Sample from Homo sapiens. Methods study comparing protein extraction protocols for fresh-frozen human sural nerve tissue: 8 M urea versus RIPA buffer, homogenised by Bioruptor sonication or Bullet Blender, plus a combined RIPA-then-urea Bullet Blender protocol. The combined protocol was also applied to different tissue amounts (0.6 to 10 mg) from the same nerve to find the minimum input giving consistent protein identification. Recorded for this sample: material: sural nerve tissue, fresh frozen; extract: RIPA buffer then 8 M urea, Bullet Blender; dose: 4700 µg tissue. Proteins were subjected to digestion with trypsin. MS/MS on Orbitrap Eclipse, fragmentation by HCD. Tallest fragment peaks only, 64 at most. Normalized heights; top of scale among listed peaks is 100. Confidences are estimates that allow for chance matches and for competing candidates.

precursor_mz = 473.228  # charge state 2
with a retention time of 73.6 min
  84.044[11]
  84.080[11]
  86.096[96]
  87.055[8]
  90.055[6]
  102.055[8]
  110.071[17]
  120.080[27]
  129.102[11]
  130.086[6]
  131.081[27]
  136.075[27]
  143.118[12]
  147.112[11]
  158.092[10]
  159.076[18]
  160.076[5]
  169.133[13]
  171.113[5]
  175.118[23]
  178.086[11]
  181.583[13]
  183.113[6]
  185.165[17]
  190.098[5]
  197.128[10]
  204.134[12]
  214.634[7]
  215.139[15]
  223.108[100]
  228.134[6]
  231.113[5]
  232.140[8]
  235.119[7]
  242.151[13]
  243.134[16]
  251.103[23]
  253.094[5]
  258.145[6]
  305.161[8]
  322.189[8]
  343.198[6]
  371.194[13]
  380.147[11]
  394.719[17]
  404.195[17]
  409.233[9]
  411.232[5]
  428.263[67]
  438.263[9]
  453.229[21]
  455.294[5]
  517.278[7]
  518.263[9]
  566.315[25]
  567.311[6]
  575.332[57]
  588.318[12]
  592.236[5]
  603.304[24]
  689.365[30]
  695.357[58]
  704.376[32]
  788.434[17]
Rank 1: SYEIMFR, confident, 99%
Mods: none | Elemental formula: C43H64N10O12S | Backbone bonds with an ion: 5 of 6 | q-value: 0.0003 | Protein: Basement membrane-specific heparan sulfate proteoglycan core protein (HSPG2, P98160) | Residues: 1458-1464 | Species: Homo sapiens | Order not shown by the fragments: S1-Y2
Ions assigned:
175.118 → y1
322.189 → y2
453.229 → y3
566.315 → y4
695.357 → y5
251.103 → b2
380.147 → b3
158.092 → y1-NH3
305.161 → y2-NH3
223.108 → a2
84.044 → imm. E-H2O
86.096 → imm. L/I
102.055 → imm. E
120.080 → imm. F
136.075 → imm. Y